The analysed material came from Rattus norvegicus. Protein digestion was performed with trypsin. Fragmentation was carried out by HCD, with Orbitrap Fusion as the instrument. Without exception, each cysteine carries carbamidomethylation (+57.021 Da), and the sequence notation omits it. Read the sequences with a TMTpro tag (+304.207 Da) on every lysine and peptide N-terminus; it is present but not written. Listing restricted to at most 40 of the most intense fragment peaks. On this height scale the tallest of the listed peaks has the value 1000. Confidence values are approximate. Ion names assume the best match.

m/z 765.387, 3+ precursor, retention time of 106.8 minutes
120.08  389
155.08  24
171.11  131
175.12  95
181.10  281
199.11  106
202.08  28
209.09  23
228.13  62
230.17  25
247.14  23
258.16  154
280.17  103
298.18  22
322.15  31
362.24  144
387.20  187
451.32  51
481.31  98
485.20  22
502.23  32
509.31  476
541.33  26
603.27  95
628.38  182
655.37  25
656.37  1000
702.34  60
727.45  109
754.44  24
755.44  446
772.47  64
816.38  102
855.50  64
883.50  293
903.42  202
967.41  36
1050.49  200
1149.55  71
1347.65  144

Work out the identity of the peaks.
[(175.12, "y1 +R"), (322.15, "y2 +M[Oxidation]"), (967.41, "y8"), (362.24, "b1 +G"), (509.31, "b2 +F"), (656.37, "b3 +F"), (755.44, "b4 +V"), (883.50, "b5 +Q"), (258.16, "y2-CH4SO"), (387.20, "y3-CH4SO"), (502.23, "y4-CH4SO"), (603.27, "y5-CH4SO"), (702.34, "y6-CH4SO"), (816.38, "y7-CH4SO"), (903.42, "y8-CH4SO"), (1050.49, "y9-CH4SO"), (1149.55, "y10-CH4SO"), (1347.65, "y12-CH4SO"), (481.31, "a2"), (628.38, "a3"), (727.45, "a4"), (855.50, "a5"), (171.11, "internal PT-CO"), (181.10, "internal PT-H2O"), (199.11, "internal PT"), (202.08, "internal SN"), (228.13, "internal VQ"), (247.14, "internal FV"), (280.17, "internal PTV-H2O"), (298.18, "internal PTV"), (120.08, "imm F")]

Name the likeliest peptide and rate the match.
GFFVQPTVFSNVTDEM[Oxidation]R
Confidence: 99%

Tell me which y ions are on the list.
y1, y2 and y8.

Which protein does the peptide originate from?
Aldehyde dehydrogenase 1A1 (Aldh1a1, P51647), residues 379 to 395; number of other genes with the same peptide: 2.

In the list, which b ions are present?
b1, b2, b3, b4 and b5.

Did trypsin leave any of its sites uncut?
Count: 0.